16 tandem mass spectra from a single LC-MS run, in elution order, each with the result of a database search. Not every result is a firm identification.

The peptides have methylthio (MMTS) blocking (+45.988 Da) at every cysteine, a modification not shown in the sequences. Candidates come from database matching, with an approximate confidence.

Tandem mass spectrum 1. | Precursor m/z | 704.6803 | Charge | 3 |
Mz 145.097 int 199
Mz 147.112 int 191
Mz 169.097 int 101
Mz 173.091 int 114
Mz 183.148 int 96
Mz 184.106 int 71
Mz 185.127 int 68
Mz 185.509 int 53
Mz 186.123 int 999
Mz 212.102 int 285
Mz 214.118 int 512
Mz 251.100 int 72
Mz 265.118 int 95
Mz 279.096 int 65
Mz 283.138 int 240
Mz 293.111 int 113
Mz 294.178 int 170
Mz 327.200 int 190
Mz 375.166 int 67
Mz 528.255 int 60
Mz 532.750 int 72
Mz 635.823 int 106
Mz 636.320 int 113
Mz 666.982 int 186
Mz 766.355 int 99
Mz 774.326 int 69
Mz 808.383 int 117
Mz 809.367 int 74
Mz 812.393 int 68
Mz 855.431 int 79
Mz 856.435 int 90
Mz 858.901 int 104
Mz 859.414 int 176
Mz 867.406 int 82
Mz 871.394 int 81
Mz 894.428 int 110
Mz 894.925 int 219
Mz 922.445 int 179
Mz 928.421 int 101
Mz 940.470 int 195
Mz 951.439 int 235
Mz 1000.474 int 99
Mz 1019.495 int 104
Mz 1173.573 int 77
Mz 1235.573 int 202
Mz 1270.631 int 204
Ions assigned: y1 147.11; a2 183.15; internal PNA 283.14; y2 294.18; y8++ 528.26; y10++ 635.82; y10++ M+1 636.32; y17+++ 666.98; y13++ 808.38; y6 812.39; y14++ 858.90; y15++ 894.43; y15++ M+1 894.93; y7 940.47; y16++ 951.44; y10 1270.63
Rank 1: IPNATTEN[+0.9840]SKDKQNEFFK
Assignment confidence: 0.95
Mass error: +0.9 ppm
Measured neutral mass: 2111.019 Da
Stretches of unproven order: T6-N8, S9-K10, Q13-F16

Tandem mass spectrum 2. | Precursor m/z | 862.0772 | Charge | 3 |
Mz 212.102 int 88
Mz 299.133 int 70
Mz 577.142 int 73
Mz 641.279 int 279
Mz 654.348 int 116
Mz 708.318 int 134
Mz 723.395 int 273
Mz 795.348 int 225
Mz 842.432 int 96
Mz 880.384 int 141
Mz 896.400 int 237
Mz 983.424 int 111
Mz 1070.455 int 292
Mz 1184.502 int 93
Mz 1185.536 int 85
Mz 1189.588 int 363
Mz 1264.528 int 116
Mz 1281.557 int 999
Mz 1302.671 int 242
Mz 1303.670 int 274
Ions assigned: internal NP 212.10; internal PNS 299.13; y13++ 641.28; b6 654.35; y7 708.32; y8 795.35; y9 896.40; y10 983.42; y11 1070.46; y12 1184.50; b11 1189.59; y13-NH3 1264.53; y13 1281.56; b12 1302.67; b12 M+1 1303.67
Rank 1: NKNPTVYSN[+0.9840]GLIPNSSTSSDNSTGK with an M+1 precursor
Assignment confidence: 0.80
Also possible: N[+0.9840]KNPTVYSNGLIPNSSTSSDNSTGK with an M+1 precursor (0.05)
Measured neutral mass: 2583.210 Da (M+1 peak)

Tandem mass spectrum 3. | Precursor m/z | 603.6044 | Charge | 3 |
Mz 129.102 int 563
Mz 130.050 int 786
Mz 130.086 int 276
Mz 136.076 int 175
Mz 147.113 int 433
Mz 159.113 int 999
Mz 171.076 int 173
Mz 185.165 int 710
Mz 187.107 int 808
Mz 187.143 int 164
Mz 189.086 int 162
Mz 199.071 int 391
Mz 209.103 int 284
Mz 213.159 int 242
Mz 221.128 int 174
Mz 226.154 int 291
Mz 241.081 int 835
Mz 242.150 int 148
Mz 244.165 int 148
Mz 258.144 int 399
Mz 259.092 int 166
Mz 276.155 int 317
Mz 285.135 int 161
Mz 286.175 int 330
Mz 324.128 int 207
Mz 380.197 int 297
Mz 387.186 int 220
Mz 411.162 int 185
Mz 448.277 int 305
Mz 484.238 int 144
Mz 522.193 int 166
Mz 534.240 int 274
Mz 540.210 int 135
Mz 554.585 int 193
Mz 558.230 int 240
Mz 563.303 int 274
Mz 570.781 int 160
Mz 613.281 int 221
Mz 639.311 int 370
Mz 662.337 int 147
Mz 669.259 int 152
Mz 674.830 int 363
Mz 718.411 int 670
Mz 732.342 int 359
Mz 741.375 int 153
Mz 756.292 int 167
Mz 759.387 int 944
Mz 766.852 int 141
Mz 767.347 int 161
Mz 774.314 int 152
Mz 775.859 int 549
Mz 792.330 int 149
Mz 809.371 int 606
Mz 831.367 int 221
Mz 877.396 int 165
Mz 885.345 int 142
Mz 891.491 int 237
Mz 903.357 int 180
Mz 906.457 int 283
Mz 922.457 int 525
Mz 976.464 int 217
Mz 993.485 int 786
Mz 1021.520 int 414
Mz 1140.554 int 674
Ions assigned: y1-H2O 129.10; y1-NH3 130.09; y1 147.11; y2-H2O 258.14; y2 276.16; y6++ 380.20; y3-H2O 387.19; internal PKEE 484.24; y4 534.24; y9++ 570.78; internal PKEEE 613.28; y10++ 639.31; y5 662.34; b6 669.26; y11++ 674.83; y6-H2O 741.38; y6 759.39; y13-NH3++ 766.85; y13-NH3++ M+1 767.35; y14-NH3++ 831.37; b8-H2O 885.35; b8 903.36; y7 906.46; y8-NH3 976.46; y8 993.49; y9 1140.55
Rank 1: [+43.0058]-SESNAHFSFPKEEEK
Assignment confidence: 0.80
Measured neutral mass: 1807.791 Da

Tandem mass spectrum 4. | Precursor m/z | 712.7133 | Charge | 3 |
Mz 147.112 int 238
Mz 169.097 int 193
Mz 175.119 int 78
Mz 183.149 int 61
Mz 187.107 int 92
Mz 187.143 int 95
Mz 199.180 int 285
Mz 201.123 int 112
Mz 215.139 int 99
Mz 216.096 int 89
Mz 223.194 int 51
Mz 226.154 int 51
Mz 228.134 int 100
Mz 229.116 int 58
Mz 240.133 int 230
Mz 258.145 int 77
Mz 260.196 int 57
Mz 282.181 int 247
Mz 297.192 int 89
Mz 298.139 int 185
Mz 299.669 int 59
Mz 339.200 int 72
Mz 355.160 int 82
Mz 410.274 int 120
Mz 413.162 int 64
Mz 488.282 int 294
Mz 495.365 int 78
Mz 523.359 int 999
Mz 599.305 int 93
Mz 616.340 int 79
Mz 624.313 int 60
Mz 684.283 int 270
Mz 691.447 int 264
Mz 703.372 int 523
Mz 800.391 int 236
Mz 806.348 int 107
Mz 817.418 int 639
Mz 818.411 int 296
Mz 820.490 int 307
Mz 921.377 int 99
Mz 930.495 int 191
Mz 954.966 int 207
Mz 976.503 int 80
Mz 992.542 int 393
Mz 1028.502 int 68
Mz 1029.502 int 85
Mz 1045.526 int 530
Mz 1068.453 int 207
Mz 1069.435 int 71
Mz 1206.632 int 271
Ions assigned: y1 147.11; internal PA 169.10; internal DI-CO 201.12; internal SQ 216.10; b2 226.15; internal IN 228.13; internal DI 229.12; y2 260.20; internal PAL 282.18; b3 297.19; internal PAE 298.14; b4 410.27; internal PAEN[+0.9840] 413.16; y5 488.28; a5 495.37; b5 523.36; y6 616.34; b7 691.45; y7 703.37; y8-NH3 800.39; y8 817.42; b8 820.49; y9 930.50; b10 992.54; y10-NH3 1028.50; y10-NH3 M+1 1029.50; y10 1045.53; b12 1206.63
Rank 1: KPALIPAEN[+0.9840]GVDINSQGGNIK
Assignment confidence: 0.90
Mass error: -2.0 ppm
Measured neutral mass: 2135.118 Da
Stretches of unproven order: K1-P2, P6-A7, N9-G10, G17-N19

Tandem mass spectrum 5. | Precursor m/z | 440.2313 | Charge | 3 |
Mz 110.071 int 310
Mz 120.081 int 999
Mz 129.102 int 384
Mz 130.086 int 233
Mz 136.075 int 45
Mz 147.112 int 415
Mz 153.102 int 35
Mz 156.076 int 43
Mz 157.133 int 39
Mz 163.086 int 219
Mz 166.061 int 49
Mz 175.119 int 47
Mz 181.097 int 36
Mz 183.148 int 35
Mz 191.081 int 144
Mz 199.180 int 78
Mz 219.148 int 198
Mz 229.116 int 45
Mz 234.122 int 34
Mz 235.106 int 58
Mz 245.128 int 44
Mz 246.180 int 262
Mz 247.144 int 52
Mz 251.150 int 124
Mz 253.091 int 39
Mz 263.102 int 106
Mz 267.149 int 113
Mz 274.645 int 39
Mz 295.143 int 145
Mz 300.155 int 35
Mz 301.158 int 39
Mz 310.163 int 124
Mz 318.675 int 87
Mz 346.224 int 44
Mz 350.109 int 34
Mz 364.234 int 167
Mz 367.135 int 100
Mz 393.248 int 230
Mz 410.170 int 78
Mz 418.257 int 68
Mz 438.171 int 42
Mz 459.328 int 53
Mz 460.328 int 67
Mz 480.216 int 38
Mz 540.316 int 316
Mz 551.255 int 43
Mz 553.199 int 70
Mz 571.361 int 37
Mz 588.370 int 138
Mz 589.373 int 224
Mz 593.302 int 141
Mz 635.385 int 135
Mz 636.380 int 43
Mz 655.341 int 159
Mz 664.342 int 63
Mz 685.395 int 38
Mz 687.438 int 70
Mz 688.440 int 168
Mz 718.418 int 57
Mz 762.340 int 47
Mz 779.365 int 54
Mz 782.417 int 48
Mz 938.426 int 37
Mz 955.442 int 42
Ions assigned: immonium H 110.07; immonium F 120.08; y1-H2O 129.10; y1-NH3 130.09; y1 147.11; a2 199.18; internal FV-CO 219.15; internal DF-CO 235.11; y2 246.18; internal FV 247.14; internal IH 251.15; internal DF 263.10; internal FF-CO 267.15; internal FF 295.14; b3-H2O 346.22; b3 364.23; internal HNN[+0.9840] 367.14; y3 393.25; internal DFF 410.17; internal HNN[+0.9840]A 438.17; internal IHNN[+0.9840] 480.22; y4 540.32; b5 593.30; y5 655.34; b6 664.34; b7-NH3 762.34; b7 779.37; y8-NH3 938.43; y8 955.44
Rank 1: LIHNN[+0.9840]ADFFVK
Assignment confidence: 0.65
Also possible: LIHN[+0.9840]NADFFVK (0.30)
Measured neutral mass: 1317.672 Da

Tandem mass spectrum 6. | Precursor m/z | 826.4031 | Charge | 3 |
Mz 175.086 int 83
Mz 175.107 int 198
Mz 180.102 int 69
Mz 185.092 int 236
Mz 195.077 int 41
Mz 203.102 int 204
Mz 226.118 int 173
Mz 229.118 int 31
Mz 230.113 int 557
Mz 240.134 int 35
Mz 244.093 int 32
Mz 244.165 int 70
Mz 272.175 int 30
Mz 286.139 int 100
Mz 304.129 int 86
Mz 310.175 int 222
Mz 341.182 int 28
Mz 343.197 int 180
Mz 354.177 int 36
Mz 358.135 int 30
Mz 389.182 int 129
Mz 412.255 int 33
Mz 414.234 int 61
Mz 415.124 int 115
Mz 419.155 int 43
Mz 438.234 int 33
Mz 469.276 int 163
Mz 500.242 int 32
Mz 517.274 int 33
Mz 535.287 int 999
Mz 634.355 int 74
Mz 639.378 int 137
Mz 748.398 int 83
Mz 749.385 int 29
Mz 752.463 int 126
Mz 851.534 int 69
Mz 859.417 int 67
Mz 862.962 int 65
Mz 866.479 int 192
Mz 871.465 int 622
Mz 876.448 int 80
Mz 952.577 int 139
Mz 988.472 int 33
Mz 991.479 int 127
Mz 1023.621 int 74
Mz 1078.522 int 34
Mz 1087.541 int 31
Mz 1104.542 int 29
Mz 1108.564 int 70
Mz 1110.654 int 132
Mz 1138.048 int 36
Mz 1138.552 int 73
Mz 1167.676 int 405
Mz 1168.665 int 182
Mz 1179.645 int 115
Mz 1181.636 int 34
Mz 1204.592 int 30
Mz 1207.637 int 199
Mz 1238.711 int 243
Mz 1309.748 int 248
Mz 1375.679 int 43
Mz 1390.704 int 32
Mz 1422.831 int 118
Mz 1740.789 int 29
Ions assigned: a2 175.11; b2-H2O 185.09; b2 203.10; internal PQ 226.12; internal LD 229.12; internal DQ 244.09; b3-H2O 286.14; internal TW[+15.9949] 304.13; y2 310.18; internal DQN 358.14; internal PQY 389.18; internal TW[+15.9949]D 419.16; y3 438.23; y4-H2O 517.27; y4 535.29; y5 634.36; y6 748.40; y15++ 871.47; y7 876.45; y8 991.48; y18-H2O++ 1078.52; y19++ 1138.05; y19++ M+1 1138.55; y12 1375.68
Rank 1: TTTW[+15.9949]DDPRLPSSLDQNVPQYK
Assignment confidence: 0.70
Measured neutral mass: 2476.187 Da

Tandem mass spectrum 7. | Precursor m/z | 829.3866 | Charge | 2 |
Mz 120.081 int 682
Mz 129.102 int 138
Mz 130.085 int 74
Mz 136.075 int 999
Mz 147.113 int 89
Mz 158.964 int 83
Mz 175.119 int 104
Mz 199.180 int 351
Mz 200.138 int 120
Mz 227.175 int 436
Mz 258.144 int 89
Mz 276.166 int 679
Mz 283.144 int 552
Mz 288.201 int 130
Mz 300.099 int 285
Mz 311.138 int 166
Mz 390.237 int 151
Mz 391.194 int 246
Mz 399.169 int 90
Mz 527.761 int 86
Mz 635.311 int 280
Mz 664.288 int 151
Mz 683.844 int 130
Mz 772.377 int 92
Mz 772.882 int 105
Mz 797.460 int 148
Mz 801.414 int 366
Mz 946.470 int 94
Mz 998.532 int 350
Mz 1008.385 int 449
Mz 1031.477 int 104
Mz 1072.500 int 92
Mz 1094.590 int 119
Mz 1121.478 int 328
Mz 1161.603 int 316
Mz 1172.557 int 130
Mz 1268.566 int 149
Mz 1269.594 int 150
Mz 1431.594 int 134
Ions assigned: immonium F 120.08; immonium Y 136.08; y1 175.12; a2 199.18; b2 227.18; y2 276.17; internal YF-CO 283.14; internal YF 311.14; b3 390.24; y3 391.19; y6 664.29; y9 1008.39; y12 1431.59
Rank 1: IIYFIDNDTGN[+0.9840]DTR
Assignment confidence: 0.98
Mass error: -2.7 ppm
Measured neutral mass: 1656.759 Da
Stretches of unproven order: F4-I5, D6-D8, T9-N11

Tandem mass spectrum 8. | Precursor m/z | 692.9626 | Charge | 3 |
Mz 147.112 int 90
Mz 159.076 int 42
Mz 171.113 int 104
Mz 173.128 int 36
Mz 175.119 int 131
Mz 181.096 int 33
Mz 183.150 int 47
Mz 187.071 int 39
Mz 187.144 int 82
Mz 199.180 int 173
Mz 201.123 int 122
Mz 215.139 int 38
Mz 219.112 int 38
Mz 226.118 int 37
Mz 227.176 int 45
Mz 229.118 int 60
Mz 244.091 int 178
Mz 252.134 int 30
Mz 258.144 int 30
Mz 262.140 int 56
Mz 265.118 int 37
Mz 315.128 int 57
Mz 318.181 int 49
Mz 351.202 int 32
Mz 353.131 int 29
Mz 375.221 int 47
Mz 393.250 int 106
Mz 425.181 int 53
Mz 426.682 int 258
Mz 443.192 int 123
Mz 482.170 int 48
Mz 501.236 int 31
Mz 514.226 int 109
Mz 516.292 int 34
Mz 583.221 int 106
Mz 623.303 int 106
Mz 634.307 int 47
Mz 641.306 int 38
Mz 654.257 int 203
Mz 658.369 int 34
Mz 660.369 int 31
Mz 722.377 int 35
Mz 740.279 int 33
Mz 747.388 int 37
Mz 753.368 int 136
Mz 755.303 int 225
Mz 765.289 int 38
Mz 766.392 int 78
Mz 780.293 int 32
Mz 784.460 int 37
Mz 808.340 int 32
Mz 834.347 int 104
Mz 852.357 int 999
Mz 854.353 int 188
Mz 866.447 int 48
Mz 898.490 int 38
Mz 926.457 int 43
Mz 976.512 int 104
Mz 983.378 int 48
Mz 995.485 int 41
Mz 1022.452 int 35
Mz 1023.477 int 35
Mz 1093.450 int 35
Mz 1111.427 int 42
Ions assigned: y1 147.11; a2 159.08; internal GI 171.11; b2 187.07; internal QD 244.09; b3 315.13; y3 353.13; internal YFN 425.18; y8++ 426.68; y4 482.17; y5 583.22; y6 654.26; b6 740.28; y7 755.30; y8-H2O 834.35; y8 852.36; b8 983.38; y10 1022.45; b10 1111.43
Rank 1: GEQDYFNEAGIPTATEGCK with an M+1 precursor
Assignment confidence: 0.99
Measured neutral mass: 2075.866 Da (M+1 peak)
Stretches of unproven order: G1-E2, D4-F6, N7-E8, G17-C18

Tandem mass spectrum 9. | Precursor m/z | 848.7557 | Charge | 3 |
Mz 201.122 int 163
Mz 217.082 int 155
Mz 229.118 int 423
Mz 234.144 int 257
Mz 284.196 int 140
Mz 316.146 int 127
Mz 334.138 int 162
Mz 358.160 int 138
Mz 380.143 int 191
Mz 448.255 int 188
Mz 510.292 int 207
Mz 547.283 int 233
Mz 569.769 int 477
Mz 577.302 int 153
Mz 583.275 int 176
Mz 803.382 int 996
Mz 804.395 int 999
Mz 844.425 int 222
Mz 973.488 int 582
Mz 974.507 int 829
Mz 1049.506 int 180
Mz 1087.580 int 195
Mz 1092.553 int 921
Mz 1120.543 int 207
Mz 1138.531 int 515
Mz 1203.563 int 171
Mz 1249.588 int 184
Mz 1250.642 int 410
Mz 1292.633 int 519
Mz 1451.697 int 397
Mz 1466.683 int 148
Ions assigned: y2 234.14; internal DEL 358.16; y4 510.29; b10++ 569.77; y9 1092.55; b10 1138.53; y11 1292.63; b13 1451.70
Rank 1: THKGDELIEDIAEPQEDILYSK with an M+1 precursor
Assignment confidence: 0.60
Measured neutral mass: 2543.245 Da (M+1 peak)

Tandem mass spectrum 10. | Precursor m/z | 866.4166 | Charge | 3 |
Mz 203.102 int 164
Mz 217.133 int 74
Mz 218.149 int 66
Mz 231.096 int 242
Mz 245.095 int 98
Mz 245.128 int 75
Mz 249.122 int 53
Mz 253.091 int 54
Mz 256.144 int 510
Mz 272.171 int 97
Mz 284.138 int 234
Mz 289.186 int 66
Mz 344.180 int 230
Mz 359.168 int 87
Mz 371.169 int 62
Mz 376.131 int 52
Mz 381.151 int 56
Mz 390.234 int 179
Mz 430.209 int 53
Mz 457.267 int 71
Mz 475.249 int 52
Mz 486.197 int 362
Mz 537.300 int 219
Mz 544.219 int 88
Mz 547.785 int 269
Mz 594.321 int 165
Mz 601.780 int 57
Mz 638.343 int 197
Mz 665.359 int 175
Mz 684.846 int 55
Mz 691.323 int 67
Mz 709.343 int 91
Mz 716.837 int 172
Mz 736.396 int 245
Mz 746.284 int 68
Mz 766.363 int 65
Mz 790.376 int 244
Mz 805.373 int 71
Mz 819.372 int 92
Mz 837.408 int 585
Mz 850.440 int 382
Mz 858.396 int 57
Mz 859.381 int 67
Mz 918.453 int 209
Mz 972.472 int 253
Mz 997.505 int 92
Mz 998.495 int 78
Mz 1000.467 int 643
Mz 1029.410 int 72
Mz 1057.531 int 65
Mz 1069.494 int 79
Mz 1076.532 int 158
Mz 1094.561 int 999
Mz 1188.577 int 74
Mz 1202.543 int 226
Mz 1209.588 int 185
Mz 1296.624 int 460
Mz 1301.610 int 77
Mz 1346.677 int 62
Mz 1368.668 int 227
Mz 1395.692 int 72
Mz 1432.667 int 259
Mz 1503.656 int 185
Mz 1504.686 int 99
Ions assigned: no ion series assigned
Rank 1: no reliable match
Measured neutral mass: 2596.228 Da

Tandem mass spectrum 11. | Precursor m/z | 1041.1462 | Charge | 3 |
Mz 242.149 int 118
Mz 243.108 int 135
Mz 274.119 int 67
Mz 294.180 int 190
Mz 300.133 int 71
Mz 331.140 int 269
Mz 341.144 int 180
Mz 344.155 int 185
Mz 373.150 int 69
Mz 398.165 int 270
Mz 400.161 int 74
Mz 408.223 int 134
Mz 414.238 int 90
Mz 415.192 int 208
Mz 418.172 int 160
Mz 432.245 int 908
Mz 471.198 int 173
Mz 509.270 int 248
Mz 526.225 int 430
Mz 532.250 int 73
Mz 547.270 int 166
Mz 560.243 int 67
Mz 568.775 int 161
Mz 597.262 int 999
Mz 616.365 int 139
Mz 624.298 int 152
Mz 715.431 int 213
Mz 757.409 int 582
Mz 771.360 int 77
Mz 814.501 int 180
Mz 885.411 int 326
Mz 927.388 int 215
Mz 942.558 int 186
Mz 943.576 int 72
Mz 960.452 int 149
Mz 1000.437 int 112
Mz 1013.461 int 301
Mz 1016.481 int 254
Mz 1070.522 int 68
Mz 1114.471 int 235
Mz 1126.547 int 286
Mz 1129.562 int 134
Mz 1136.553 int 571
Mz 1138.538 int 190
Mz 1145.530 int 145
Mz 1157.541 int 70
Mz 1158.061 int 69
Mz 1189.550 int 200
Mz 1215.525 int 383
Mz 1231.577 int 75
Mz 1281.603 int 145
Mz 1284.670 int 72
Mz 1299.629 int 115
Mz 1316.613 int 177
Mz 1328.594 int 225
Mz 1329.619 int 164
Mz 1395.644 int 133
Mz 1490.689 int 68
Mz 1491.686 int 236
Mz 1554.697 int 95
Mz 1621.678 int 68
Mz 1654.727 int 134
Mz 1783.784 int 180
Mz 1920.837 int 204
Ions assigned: y2 294.18; b3 331.14; b4-H2O 400.16; y3 408.22; b4 418.17; b5-H2O 471.20; y4 509.27; a6 532.25; b6 560.24; y5 624.30; y6 771.36; y7 885.41; y8 1000.44; y9 1114.47; y10 1215.53; y22++ 1316.61; y11 1328.59; y24++ 1395.64; y12 1491.69; y13 1654.73; y14 1783.78; y15 1920.84
Rank 1: SGWSAASVVNQLHEYYITNDNFDTNFK with an M+1 precursor
Assignment confidence: 0.75
Also possible: SGWSAASVVN[+0.9840]QLHEYYITNDNFDTNFK (0.10)
Measured neutral mass: 3120.417 Da (M+1 peak)

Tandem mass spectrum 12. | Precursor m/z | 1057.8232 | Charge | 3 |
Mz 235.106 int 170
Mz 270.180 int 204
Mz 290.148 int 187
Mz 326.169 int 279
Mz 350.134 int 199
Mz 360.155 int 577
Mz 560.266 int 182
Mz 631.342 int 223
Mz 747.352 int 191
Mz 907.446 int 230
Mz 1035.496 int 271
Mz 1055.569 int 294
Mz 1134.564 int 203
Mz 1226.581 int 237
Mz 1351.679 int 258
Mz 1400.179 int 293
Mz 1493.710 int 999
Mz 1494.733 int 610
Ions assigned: b2 235.11; internal DPI 326.17; b3 350.13; internal FDP 360.16; b5 560.27; y5 631.34; y12++ 747.35; y7 907.45; y8 1035.50; y9 1134.56; y12 1493.71
Rank 1: SFDPIYETYLTEM[+15.9949]APFDVQEFENQLK with an M+1 precursor
Assignment confidence: 0.90
Measured neutral mass: 3170.448 Da (M+1 peak)
Stretches of unproven order: S1-F2, P4-I5, Y6-A14, P15-D17, E20-F21, E22-K26

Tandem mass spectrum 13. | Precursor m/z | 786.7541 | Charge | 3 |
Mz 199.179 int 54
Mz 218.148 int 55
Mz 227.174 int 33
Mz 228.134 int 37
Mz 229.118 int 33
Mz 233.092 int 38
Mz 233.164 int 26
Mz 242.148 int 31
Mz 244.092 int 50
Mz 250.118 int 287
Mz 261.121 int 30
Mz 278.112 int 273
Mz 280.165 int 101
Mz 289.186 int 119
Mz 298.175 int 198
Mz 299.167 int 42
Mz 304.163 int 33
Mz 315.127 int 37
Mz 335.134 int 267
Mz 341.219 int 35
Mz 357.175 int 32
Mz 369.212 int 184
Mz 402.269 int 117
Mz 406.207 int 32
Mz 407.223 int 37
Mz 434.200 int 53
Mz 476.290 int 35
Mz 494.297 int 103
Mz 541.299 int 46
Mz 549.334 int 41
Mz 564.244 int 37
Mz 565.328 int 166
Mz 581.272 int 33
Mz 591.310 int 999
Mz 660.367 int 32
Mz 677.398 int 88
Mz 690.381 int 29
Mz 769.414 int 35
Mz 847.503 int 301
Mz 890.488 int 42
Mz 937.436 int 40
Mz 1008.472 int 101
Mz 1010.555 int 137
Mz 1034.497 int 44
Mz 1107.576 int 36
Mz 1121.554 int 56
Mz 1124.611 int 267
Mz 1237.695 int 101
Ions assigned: internal LI-CO 199.18; y2 218.15; internal LI 227.17; internal IN 228.13; internal LN[+0.9840] 229.12; internal LQ 242.15; internal N[+0.9840]Q 244.09; a2 250.12; b2 278.11; y3 289.19; internal GLQ 299.17; internal GVF 304.16; internal N[+0.9840]QA 315.13; b3 335.13; internal LIN 341.22; internal LN[+0.9840]Q 357.18; y4 402.27; a4 406.21; b4 434.20; y5 549.33; b5-NH3 564.24; b5 581.27; y6-NH3 660.37; y6 677.40; y8 847.50; b8 937.44; b9 1008.47; y9 1010.56; y10-NH3 1107.58; b10 1121.55; y10 1124.61; y11 1237.70
Rank 1: NYGVFLN[+0.9840]QALINYGLQFLAAK
Assignment confidence: 0.80
Also possible: NYGVFLNQ[+0.9840]ALINYGLQFLAAK (0.15)
Measured neutral mass: 2357.240 Da

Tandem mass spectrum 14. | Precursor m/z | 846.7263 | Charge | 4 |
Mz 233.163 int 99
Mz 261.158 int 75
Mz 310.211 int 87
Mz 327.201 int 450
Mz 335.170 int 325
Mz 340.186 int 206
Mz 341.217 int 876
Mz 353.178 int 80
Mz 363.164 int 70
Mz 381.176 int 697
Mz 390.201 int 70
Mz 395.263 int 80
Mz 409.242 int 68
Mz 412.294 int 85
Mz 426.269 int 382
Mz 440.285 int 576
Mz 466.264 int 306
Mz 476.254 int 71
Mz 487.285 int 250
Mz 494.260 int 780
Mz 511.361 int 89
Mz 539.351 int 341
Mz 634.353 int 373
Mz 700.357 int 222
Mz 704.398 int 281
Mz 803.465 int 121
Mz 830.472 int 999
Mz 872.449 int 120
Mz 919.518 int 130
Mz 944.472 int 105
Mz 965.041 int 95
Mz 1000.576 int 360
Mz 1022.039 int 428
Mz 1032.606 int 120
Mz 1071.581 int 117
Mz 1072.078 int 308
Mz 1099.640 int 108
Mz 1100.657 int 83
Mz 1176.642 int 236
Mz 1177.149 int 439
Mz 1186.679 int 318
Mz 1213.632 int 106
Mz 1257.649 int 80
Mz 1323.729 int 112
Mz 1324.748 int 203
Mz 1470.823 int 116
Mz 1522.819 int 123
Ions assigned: internal PLV 310.21; internal NLV 327.20; internal PEL 340.19; b3 341.22; internal PGPE 381.18; internal NLVV 426.27; b4 440.29; y5 487.29; internal PGPEL 494.26; a5 511.36; b5 539.35; y6 634.35; y8 830.47; b9 919.52; y10 1000.58; y20++ 1022.04; b10 1032.61; y21++ 1071.58; y11 1099.64; y23++ 1176.64; y23++ M+1 1177.15; y12 1186.68; y13 1323.73
Rank 1: INLVVPGPELPLVN[+0.9840]GITSVFHSVGIPVFGPSVK
Assignment confidence: 0.80
Measured neutral mass: 3382.876 Da

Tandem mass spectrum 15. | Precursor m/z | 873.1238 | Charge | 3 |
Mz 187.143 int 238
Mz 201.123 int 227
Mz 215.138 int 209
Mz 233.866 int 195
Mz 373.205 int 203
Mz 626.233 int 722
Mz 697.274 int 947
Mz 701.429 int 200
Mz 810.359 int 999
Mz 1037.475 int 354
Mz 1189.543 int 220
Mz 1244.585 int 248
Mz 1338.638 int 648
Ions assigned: internal TL-CO 187.14; internal SL 201.12; internal TL 215.14; y6 626.23; y7 697.27; y8 810.36; y10 1037.48; y13 1338.64
Rank 1: TTSYSLLSIAQLSTLNLLACGSSAR with an M+1 precursor
Assignment confidence: 0.60
Measured neutral mass: 2616.350 Da (M+1 peak)

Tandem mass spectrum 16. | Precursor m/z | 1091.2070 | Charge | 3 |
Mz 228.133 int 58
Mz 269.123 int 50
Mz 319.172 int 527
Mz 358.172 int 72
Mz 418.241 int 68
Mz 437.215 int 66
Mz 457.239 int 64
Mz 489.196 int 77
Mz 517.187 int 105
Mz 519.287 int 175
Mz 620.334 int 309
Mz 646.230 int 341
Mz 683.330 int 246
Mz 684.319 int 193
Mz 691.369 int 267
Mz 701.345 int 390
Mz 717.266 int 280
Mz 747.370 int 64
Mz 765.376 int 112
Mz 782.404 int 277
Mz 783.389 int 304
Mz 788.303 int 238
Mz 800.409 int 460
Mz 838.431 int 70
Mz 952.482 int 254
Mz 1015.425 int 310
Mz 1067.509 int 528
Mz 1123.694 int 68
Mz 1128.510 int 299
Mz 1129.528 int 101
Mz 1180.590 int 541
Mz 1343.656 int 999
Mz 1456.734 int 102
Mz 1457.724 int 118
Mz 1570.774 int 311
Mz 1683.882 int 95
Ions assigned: internal LN 228.13; internal PGGG 269.12; y3 319.17; internal SGNV 358.17; y4 418.24; internal PGGGCV 517.19; y5 519.29; y6 620.33; b7-H2O 683.33; b7-NH3 684.32; y7 691.37; b7 701.35; b8-H2O 782.40; b8-NH3 783.39; b8 800.41; y8 838.43; y9 952.48; y10 1067.51; y11 1180.59; y12 1343.66; y13 1456.73; y14 1570.77; y15 1683.88
Rank 1: TLESGNVVPGGGCVEAALNIYLDNFATTVGSR with an M+1 precursor
Assignment confidence: 0.90
Measured neutral mass: 3270.599 Da (M+1 peak)
Stretches of unproven order: T1-V7, P9-A17, G30-R32

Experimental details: The analysed material came from Saccharomyces cerevisiae. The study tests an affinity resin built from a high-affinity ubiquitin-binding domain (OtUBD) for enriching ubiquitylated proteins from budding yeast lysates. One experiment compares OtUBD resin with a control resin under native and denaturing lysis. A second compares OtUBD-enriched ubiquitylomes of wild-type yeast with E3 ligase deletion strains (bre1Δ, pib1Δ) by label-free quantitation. Recorded for this sample: material: whole cell lysate, affinity pulldown eluate; medium: YPD; time: mid-exponential phase. Cleavage enzyme: trypsin. Source instrument: Q Exactive.